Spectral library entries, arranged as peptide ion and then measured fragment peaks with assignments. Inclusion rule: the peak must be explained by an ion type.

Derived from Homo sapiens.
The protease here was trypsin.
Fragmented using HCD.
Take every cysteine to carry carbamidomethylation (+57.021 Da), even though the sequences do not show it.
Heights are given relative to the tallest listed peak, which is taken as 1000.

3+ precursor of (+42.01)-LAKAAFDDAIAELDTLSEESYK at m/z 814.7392
310.177(221) = y2
314.172(147) = internal IAE
355.237(420) = b3
397.210(411) = y3
426.272(171) = b4
429.199(144) = internal AELD
497.308(290) = b5
526.248(269) = y4
616.381(344) = a6
644.380(186) = b6
655.293(290) = y5
742.326(963) = y6
855.411(377) = y7
874.434(558) = b8
927.467(273) = b9-18
945.470(1000) = b9
956.460(532) = y8
1058.558(196) = b10
1071.488(897) = y9
1184.564(431) = y10
1313.608(254) = y11
1384.651(300) = y12
Confidence in the match: 0.95

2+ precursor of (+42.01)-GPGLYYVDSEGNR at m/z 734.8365
155.081(86) = internal PG
175.118(125) = y1
197.091(234) = b2
254.112(1000) = b3
268.164(91) = internal PGL
327.133(25) = internal YY
339.201(187) = a4
346.182(103) = y3
367.195(499) = b4
530.262(136) = b5
562.255(239) = y5
677.284(274) = y6
685.321(121) = y12(2+)
776.350(290) = y7
939.410(562) = y8
1102.474(755) = y9
Confidence in the match: 0.99

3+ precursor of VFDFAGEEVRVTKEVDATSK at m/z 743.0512
173.092(118) = internal AT
183.114(110) = internal VT-18
187.109(131) = internal VD-28
201.125(137) = internal VT
215.105(92) = internal VD
216.136(95) = y2-18
219.151(1000) = a2
229.119(84) = internal EV
234.146(320) = y2
235.109(128) = internal FD-28
247.145(291) = b2
258.110(89) = internal AGE
263.105(463) = internal FD
334.142(102) = internal DFA
335.194(131) = y3
362.172(377) = b3
406.232(312) = y4
521.262(108) = y5
666.882(107) = y12(2+)
737.372(270) = precursor-17(3+)
824.428(485) = y15(2+)
859.950(393) = y16(2+)
860.456(549) = y16(2+) 13C
924.481(84) = y17-18(2+)
933.490(300) = y17(2+)
982.496(135) = y18-17(2+)
991.001(820) = y18(2+)
1461.757(149) = b13-17
Confidence in the match: 0.99